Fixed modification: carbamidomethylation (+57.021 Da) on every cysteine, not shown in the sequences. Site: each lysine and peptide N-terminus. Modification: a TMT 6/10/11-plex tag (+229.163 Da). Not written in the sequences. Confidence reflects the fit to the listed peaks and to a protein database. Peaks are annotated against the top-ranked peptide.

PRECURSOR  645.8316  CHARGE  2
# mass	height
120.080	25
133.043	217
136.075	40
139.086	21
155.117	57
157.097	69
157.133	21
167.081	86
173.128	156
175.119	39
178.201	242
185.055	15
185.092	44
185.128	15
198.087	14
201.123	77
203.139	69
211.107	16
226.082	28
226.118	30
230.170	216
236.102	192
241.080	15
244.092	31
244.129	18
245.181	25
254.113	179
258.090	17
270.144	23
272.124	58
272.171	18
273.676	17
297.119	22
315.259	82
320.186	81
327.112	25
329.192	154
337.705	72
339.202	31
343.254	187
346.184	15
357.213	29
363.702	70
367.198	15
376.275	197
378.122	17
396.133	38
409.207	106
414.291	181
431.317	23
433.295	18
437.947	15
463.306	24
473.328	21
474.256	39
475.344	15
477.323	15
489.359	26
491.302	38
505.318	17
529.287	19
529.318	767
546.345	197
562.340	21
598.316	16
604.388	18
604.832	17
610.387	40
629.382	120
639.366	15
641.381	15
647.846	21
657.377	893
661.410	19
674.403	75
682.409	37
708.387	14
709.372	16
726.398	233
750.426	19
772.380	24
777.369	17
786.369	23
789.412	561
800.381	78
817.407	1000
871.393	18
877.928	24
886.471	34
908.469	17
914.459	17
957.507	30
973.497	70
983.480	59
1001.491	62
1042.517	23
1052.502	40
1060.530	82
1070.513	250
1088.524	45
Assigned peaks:
203.14	y2 +LA
474.26	y5 +PSS
343.25	b1 +I
414.29	b2 +A
529.32	b3 +D
657.38	b4 +Q
817.41	b5 +C
914.46	b6 +P
1001.49	b7 +S
1088.52	b8 +S
185.13	y2-H2O
639.37	b4-H2O
800.38	b5-NH3
983.48	b7-H2O
1070.51	b8-H2O
315.26	a1
629.38	a4
789.41	a5
886.47	a6
973.50	a7
1060.53	a8
157.10	internal PS-CO
167.08	internal PS-H2O
173.13	internal SL-CO
185.09	internal PS
201.12	internal SL
244.09	internal DQ
254.11	internal PSS-H2O
258.09	internal CP
272.12	internal PSS
133.04	C(cam) immonium
230.17	cleaved tag
Match: IADQCPSSLA (prob. 99%)
Chemical formula: C51[13C]4H92N13[15N]O19S
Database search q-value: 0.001
Protein's organism: Mus musculus
Measured neutral mass: 1289.649 Da
Peptide ends: one end was not made by the enzyme
Order not shown by the fragments: L9-A10

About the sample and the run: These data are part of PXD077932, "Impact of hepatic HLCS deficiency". The sample was sourced from Mus musculus. Sample details: run type: fraction series; material: liver; genotype: Hlcs floxed; time: 24 h fasted; tmt mix: eGFP-injected control and iCre-injected Hlcs liver knockout; fraction: 20. Digestion enzyme: trypsin. The mass spectrometer used was Orbitrap Fusion Lumos, with HCD as the fragmentation method.